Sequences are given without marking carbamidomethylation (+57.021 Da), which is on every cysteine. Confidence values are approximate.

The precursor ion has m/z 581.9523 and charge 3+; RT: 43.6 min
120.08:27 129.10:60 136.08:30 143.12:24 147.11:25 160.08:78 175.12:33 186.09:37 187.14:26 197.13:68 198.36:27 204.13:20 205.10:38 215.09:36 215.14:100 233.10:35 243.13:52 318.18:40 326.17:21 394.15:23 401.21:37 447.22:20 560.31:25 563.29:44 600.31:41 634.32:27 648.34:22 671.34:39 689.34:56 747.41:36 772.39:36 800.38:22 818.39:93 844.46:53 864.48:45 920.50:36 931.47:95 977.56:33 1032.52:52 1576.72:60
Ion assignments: 175.12: y1 | 215.14: a2 | 243.13: b2 | 401.21: y3 | 600.31: y5 | 634.32: y12-H2O++ | 671.34: y6 | 772.39: y7
Proposed sequence: ELESEALAETAAQPER [90%]
PTMs: none
Elemental formula: C72H118N20O30
Calculated monoisotopic mass: 1742.8323 Da
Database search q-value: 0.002
Precursor neutral mass: 1742.835 Da

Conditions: The sample originates from Schistosoma mansoni. The sample: material: esophageal fragment; time: adult, 45 days after mouse infection. Protease used: trypsin.